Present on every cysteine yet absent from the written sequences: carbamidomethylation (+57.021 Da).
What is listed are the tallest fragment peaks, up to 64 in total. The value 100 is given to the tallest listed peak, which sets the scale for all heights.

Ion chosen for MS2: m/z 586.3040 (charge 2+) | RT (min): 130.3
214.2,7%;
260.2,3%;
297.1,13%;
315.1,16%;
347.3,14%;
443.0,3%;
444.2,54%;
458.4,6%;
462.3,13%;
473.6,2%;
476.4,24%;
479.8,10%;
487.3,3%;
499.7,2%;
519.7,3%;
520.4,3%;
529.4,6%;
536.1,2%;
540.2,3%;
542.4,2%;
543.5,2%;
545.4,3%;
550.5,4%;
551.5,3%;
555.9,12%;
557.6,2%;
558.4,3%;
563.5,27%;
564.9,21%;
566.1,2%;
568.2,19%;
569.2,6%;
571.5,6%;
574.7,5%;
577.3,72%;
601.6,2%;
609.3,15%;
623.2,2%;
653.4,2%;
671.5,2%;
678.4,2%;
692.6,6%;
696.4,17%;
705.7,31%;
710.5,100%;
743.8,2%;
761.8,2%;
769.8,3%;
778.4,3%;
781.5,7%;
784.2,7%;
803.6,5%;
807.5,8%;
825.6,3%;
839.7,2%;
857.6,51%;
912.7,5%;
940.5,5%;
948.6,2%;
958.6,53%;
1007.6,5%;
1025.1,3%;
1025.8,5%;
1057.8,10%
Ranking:
1) [Carbamyl]-AVTFFSESLK [highly likely, 90%]
Mods: carbamylation on the N-terminus | Explained intensity: 72% | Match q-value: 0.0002 | Protein: Methyl-accepting chemotaxis protein McpB (mcpB, P39215) | Organism: Bacillus subtilis
Fragment assignments: {"y2": 260.2, "y3": 347.3, "y4": 476.4, "y5": 563.5, "y6": 710.5, "y7": 857.6, "y8": 958.6, "y8++": 479.8, "y9": 1057.8, "y9++": 529.4, "b2": 214.2, "b3": 315.1, "b4": 462.3, "b5": 609.3, "b6": 696.4, "y4-H2O": 458.4, "y5-H2O": 545.4, "y8-H2O": 940.5, "b3-H2O": 297.1, "b4-H2O": 444.2, "b6-H2O": 678.4, "b7-H2O": 807.5, "b9-H2O": 1007.6, "parent-H2O++": 577.3}

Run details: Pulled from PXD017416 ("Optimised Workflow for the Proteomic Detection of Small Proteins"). Biological source: Bacillus subtilis subsp. subtilis str. 168. The sample: strain: 168 trp+; material: cells; extract: Lys-C digest; method: LTQ Orbitrap Elite, CID. Which fragmentation method? CID. Fragments were measured at unit resolution, so match them within 0.5 m/z.